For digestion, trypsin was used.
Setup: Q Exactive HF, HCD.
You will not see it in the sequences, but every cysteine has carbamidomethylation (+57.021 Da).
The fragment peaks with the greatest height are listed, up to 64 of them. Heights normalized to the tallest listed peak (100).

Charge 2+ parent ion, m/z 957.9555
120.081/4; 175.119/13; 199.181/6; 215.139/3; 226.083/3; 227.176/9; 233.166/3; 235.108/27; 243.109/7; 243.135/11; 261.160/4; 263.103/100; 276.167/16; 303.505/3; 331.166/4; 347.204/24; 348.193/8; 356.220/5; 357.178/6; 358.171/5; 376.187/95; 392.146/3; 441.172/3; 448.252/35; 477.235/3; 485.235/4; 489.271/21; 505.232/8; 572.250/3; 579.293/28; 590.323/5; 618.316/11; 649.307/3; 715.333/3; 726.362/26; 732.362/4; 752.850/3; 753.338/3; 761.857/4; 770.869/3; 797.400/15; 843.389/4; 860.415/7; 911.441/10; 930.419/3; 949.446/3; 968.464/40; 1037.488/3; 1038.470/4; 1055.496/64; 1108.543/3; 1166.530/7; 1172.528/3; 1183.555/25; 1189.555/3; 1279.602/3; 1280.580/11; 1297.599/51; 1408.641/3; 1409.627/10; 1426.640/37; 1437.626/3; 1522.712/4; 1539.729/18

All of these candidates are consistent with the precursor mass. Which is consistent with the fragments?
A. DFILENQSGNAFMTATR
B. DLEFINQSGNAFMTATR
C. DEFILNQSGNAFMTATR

Pick A, DFILENQSGNAFMTATR. Matches (b and y ions) = 22 for A, 18 for B and 19 for C.

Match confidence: confident
Explained peaks: 175.119 y1, 276.167 y2, 347.204 y3, 448.252 y4, 579.293 y5, 726.362 y6, 797.400 y7, 911.441 y8, 968.464 y9, 1055.496 y10, 1183.555 y11, 1297.599 y12, 649.307 y12^2, 1426.640 y13, 1539.729 y14, 263.103 b2, 376.187 b3, 489.271 b4, 618.316 b5, 732.362 b6, 860.415 b7, 1189.555 b11, 1037.488 y10-H2O, 1038.470 y10-NH3, 1166.530 y11-NH3, 1280.580 y12-NH3, 1408.641 y13-H2O, 1409.627 y13-NH3, 761.857 y14-NH3^2, 715.333 b6-NH3, 843.389 b7-NH3, 930.419 b8-NH3, 1172.528 b11-NH3, 235.108 a2, 348.193 a3, 590.323 a5, 949.446 parent-NH3^2, 199.181 IL-CO internal, 215.139 LE-CO internal, 227.176 IL internal, 233.166 FI-CO internal, 243.109 NQ internal, 243.135 LE internal, 261.160 FI internal, 356.220 ILE internal, 357.178 LEN internal, 485.235 LENQ internal, 120.081 imm F